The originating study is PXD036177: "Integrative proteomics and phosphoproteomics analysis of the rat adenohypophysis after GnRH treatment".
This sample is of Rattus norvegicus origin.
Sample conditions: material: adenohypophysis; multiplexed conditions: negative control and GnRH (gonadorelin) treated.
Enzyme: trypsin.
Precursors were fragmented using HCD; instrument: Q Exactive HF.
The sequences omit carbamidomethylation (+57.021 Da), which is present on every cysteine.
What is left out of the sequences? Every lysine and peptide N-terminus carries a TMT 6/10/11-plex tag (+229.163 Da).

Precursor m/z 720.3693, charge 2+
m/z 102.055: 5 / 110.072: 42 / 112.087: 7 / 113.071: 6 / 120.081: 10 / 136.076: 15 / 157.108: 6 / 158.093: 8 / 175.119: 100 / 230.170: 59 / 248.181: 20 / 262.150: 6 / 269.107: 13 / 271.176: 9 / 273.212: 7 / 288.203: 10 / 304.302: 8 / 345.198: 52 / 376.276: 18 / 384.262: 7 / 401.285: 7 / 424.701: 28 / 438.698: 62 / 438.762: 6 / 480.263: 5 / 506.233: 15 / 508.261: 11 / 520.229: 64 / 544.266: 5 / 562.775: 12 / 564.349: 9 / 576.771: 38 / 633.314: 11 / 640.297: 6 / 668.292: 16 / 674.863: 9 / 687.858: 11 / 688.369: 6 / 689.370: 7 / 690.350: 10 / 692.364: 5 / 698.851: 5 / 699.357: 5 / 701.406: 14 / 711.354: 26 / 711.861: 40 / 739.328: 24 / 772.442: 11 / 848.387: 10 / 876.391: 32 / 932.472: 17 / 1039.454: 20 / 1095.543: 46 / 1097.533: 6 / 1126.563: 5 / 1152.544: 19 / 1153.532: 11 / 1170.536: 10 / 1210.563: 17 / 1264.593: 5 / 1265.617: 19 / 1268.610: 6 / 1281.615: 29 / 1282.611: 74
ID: DYCAHYLIR
Probability: 0.99
Calculated mass: 1438.7230 Da | Cleavages seen: 8 of 8 | Source protein: NADH dehydrogenase [ubiquinone] 1 beta subcomplex subunit 7 (Ndufb7, D3ZLT1) | Position in protein: 57-65 | Species: Rattus norvegicus | Neutral mass: 1438.724 Da | Stretches of unproven order: none
Peak assignments:
  110.072 immonium H
  112.087 immonium R-NH3
  136.076 immonium Y
  157.108 y(1)-H2O
  158.093 y(1)-NH3
  175.119 y(1)
  230.170 cleaved tag
  271.176 y(2)-NH3
  288.203 y(2)
  345.198 b(1)
  384.262 y(3)-NH3
  401.285 y(3)
  438.698 b(5)++
  480.263 a(2)
  508.261 b(2)
  520.229 b(6)++
  564.349 y(4)
  576.771 b(7)++
  633.314 b(8)++
  640.297 a(3)
  668.292 b(3)
  701.406 y(5)
  711.861 precursor-NH3++
  739.328 b(4)
  772.442 y(6)
  848.387 a(5)
  876.391 b(5)
  932.472 y(7)
  1039.454 b(6)
  1095.543 y(8)
  1152.544 b(7)
  1265.617 b(8)